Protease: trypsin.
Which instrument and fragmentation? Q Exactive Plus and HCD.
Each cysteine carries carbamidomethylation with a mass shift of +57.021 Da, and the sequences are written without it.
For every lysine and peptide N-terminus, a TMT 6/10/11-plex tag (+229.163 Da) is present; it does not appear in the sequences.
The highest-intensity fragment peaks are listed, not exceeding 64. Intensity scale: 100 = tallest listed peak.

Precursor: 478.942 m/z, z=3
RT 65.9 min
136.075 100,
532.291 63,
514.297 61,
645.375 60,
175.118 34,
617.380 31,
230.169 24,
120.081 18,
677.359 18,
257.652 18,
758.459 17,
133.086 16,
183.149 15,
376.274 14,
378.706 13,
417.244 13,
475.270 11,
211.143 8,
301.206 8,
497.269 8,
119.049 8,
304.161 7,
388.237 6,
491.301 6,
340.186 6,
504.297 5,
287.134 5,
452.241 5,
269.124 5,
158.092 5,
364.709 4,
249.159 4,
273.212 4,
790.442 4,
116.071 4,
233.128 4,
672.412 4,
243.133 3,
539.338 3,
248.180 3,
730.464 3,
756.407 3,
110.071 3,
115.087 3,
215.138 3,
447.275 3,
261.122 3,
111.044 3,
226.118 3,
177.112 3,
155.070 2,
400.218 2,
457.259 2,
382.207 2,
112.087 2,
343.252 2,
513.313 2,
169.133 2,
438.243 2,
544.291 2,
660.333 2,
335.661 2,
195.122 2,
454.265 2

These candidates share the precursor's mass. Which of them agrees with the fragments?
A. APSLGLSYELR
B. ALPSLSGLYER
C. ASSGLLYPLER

Answer: C
Totals of matched b and y ions: 3 for A, 3 for B and 13 for C.

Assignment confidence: 99%
Ions assigned: 112.087 = immonium R-NH3, 136.075 = immonium Y, 158.092 = y1-NH3, 175.118 = y1, 183.149 = int. PL-CO, 211.143 = int. PL, 215.138 = int. LE-CO, 230.169 = cleaved tag, 233.128 = int. YP-CO, 243.133 = int. LE, 257.652 = y4++, 261.122 = int. YP, 273.212 = a1, 287.134 = y2-NH3, 301.206 = b1, 304.161 = y2, 340.186 = int. PLE, 388.237 = b2, 400.218 = y3-NH3, 417.244 = y3, 447.275 = a3, 457.259 = b3-H2O, 475.270 = b3, 497.269 = y4-NH3, 504.297 = a4, 514.297 = y4, 532.291 = b4, 617.380 = a5, 645.375 = b5, 660.333 = y5-NH3, 677.359 = y5, 730.464 = a6, 758.459 = b6, 790.442 = y6